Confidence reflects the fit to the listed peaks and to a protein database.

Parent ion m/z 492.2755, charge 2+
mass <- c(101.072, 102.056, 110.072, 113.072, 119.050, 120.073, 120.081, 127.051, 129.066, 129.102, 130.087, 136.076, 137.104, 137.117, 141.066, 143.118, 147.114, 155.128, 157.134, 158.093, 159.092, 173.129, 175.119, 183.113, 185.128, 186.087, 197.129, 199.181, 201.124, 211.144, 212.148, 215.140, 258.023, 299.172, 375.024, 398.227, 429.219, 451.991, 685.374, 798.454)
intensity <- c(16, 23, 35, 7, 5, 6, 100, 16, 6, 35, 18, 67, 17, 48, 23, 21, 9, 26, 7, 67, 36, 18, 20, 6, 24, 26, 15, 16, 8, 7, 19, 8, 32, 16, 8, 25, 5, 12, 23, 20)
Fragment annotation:
mz,ion
155.128,y(1) +K[Label:13C(6)15N(2)]
212.148,y(2) +G
398.227,y(3) +W
685.374,y(6) +SSL
798.454,y(7) +L
186.087,b(2) +NA
299.172,b(3) +L
137.117,y(1)-H2O
158.093,a(2)
159.092,immonium W
Peptide candidates:
  NALSSLWGK[Label:13C(6)15N(2)] (99%)
Modified residues: a heavy SILAC label on K9 | Chemical formula: C38[13C]6H70N10[15N]2O13 | Calculated monoisotopic mass: 982.5327 Da | Precursor error: +3.8 ppm | Bond coverage: 5 of 8 | Measured neutral mass: 982.536 Da | Residues whose order the peaks leave open: N1-A2, S4-L6

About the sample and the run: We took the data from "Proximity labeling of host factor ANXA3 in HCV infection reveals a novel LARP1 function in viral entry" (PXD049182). Experimental condition: organism: Homo sapiens; hepatitis C virus; strain: Huh7.5; material: cell lysate streptavidin pull-down; extract: biotinylated proteins, streptavidin enrichment, in-gel trypsin digest. The digestion used trypsin. Instrument = Q Exactive; fragmentation = HCD.